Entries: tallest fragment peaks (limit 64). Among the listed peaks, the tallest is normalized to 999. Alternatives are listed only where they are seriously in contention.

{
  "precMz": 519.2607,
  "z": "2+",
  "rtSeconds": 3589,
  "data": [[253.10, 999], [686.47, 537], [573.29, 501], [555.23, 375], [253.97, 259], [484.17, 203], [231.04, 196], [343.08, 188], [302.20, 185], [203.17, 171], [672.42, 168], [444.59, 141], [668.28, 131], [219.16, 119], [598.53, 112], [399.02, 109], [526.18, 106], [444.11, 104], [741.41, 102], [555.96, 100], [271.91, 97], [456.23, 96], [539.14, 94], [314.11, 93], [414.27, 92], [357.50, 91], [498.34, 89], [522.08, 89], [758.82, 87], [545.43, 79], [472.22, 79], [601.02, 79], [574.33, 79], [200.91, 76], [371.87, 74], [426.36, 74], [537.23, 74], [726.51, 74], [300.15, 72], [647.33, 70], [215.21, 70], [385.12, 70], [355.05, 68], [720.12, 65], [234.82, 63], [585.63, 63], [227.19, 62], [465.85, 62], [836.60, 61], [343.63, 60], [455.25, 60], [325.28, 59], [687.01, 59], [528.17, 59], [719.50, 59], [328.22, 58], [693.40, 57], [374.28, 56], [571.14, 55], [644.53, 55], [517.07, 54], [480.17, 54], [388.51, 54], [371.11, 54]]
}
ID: TEAAAEIVFS (near certain)
Molecular formula: C46H72N10O17; Precursor neutral mass: 1036.507 Da; Termini: one end was not made by the enzyme; Order not shown by the fragments: T1-E2, F9-S10
Marked peaks:
203.17	a2
231.04	b2
253.10	y2
302.20	b3
355.05	b4-H2O
426.36	b5-H2O
444.11	b5
555.23	b6-H2O
573.29	b6
574.33	b6 13C
647.33	y6-H2O
668.28	b7-H2O
686.47	b7

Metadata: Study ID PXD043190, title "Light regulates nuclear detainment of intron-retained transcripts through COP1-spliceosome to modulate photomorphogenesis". Derived from Arabidopsis thaliana. Recorded for this sample: genotype: DCS5 overexpression (YFP tag); treatment: immunoprecipitation bait DCS5 (YFP tag). Protein digestion was performed with trypsin. These are HCD spectra acquired on Orbitrap Fusion. Expect fragment mass errors of up to 0.5 m/z.